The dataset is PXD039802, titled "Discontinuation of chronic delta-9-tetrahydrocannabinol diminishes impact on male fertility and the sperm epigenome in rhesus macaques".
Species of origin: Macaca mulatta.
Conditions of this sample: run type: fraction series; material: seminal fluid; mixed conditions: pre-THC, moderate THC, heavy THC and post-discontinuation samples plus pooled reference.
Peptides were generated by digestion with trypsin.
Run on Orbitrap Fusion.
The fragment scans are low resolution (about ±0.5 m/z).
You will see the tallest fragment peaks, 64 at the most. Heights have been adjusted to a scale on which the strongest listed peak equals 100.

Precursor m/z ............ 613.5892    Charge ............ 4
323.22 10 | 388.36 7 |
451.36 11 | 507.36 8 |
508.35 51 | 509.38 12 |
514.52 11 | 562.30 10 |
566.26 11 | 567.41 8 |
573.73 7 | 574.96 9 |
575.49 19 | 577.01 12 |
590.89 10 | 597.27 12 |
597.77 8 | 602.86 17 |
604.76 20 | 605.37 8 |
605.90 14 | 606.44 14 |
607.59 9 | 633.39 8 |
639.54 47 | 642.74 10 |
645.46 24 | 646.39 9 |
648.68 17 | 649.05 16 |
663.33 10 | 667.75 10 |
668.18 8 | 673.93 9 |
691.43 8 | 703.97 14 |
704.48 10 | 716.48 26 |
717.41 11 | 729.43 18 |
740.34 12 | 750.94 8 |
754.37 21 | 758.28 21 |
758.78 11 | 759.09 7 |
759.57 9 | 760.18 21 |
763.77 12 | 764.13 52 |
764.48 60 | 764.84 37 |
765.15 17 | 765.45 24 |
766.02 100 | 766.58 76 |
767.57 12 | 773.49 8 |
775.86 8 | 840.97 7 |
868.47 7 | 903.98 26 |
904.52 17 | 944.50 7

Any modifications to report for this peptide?
Yes: a TMTpro tag on the N-terminus, a TMTpro tag on K10 and a TMTpro tag on K14.

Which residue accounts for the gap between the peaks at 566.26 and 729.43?
The residue mass of tyrosine (Y) is 163.06, which matches the gap of 163.17.

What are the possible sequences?
[TMTpro]-SSSYSQTEEK[TMTpro]AHGK[TMTpro]
Confidence in the match: very strong
Runners-up: n/a

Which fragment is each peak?
y1 or a2 (451.36), y2 (508.35), y2 isotope (509.38), b3 (566.26), y6^2 (639.54), y3 (645.46), y3 isotope (646.39), y7^2 (703.97), y4 (716.48), y4 isotope (717.41), b4 (729.43), b10^2 (868.47), b11^2 (903.98), b6 (944.50)

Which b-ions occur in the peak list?
b3, b4, b6, b10 and b11.